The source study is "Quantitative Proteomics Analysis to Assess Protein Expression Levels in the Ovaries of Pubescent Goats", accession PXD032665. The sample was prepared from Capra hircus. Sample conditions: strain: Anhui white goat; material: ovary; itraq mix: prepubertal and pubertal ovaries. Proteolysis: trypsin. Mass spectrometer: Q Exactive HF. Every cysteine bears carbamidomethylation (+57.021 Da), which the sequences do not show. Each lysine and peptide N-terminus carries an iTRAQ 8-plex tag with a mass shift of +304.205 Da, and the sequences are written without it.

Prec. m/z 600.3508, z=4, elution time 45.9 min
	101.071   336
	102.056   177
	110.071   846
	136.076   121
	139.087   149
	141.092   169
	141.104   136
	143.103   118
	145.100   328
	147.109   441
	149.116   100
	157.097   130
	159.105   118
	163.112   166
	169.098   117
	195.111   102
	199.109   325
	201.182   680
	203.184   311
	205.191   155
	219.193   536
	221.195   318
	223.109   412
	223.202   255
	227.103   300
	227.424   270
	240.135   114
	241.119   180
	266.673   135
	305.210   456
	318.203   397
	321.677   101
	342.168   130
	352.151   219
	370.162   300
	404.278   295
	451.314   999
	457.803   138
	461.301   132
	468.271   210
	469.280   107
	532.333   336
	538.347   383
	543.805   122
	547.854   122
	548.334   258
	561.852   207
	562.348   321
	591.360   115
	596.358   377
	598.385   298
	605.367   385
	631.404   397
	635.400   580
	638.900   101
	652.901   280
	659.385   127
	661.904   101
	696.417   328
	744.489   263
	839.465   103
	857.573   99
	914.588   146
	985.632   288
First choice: VQVLLGAHSLSQPEPSK
P(correct): 99%
Lower-ranked matches: none found
Elemental formula: C93[13C]14H180N28[15N]2O31
Monoisotopic mass: 2397.3841 Da
Precursor error: -4.2 ppm
Share of listed intensity explained: 50%
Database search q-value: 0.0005
Protein match: Complement factor D (CFD, A0A452F6V7)
Location: 77-93
Species: Capra hircus
Fragment annotation: y1 at 451.314 | imm. H at 110.071 | y3 at 635.400 | intact tag at 305.210 | y3^2+ at 318.203 | b3 at 631.404 | b9^2+ at 605.367 | y2 at 538.347 | b9-H2O^2+ at 596.358 | imm. Q at 101.071 | b2 at 532.333 | b11-H2O^2+ at 696.417 | internal PE-CO at 199.109 | internal PE at 227.103 | b1 at 404.278 | b7 at 985.632 | b10-H2O^2+ at 652.901 | b4 at 744.489 | b8^2+ at 561.852 | imm. E at 102.056 | b6 at 914.588 | b10^2+ at 661.904 | b5 at 857.573